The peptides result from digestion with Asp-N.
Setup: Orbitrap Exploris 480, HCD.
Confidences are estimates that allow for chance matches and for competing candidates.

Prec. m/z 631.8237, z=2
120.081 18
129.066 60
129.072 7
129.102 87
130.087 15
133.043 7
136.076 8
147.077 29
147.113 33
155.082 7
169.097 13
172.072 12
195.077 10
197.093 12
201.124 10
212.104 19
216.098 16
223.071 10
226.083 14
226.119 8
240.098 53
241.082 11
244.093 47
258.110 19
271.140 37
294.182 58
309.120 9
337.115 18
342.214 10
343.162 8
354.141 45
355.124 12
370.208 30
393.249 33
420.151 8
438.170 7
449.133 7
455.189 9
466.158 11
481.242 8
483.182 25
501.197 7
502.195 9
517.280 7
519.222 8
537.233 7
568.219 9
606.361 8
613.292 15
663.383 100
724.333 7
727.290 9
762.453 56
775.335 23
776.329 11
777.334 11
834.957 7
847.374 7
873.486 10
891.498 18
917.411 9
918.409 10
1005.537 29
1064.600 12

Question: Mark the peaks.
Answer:
mz,ion
147.077,y1 +Q
663.383,y5
762.453,y6 +V
891.498,y7 +E
244.093,b2 +DQ
501.197,b4 +QE
129.066,y1-18
873.486,y7-18
226.083,b2-18
354.141,b3-18
355.124,b3-17
483.182,b4-18
216.098,a2
120.081,imm F

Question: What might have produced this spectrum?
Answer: DQQEVIQKFQ [99%]

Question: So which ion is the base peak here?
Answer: What appears at m/z 663.383 is y5, namely the last 5 residues (IQKFQ), charge 1+.